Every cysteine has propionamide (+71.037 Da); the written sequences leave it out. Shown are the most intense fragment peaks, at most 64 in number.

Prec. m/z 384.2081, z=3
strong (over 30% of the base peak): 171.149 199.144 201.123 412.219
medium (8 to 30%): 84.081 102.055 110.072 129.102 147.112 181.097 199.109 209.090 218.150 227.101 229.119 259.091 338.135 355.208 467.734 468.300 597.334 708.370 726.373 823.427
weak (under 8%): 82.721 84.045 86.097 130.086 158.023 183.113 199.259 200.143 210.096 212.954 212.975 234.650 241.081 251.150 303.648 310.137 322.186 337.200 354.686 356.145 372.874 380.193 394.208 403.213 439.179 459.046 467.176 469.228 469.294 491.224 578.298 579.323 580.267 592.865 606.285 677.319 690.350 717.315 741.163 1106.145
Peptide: VVEPEEIHAK
Confidence: 99%
Mods: none; Share of listed intensity explained: 84%; Protein: Methanethiol oxidase (SELENBP1, Q2KJ32); Residues: 121-130; Taxon: Bos taurus; Stretches of unproven order: none
Peak assignments: y_1 at 147.112, y_2 at 218.150, y_3 at 355.208, y_4++ at 234.650, y_5 at 597.334, y_6 at 726.373, y_7 at 823.427, y_7++ at 412.219, b_2 at 199.144, y_1-H2O at 129.102, y_1-NH3 at 130.086, y_2-NH3 at 201.123, y_3-H2O at 337.200, y_5-H2O at 579.323, y_6-H2O at 708.370, y_6-H2O++ at 354.686, y_7-H2O++ at 403.213, y_8-H2O++ at 467.734, a_2 at 171.149, internal EP-CO at 199.109, internal EP-H2O at 209.090, internal EP at 227.101, internal VE at 229.119, internal EE-H2O at 241.081, internal IH at 251.150, internal EE at 259.091, internal IHA at 322.186, internal EPE-H2O at 338.135, internal EPE at 356.145, internal EIH at 380.193, internal PEEI at 469.228, internal PEEIH at 606.285, immonium E-H2O at 84.045, immonium K-NH3 at 84.081, immonium L/I at 86.097, immonium E at 102.055, immonium H at 110.072

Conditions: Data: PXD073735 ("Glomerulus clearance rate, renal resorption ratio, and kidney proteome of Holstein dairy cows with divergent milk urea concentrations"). The sample comes from Bos taurus. The study asks why Holstein dairy cows with high milk urea concentrations have lower renal clearance of urea, uric acid and creatinine. It compares renal clearance and the kidney cortex and medulla proteome of 9 high-milk-urea cows with 9 low-milk-urea cows kept on the same diet. Sample conditions: strain: German Holstein; material: kidney cortex and medulla; medium: total mixed ration, 15% crude protein. Protease for the digest: trypsin. The data come from Q Exactive HF.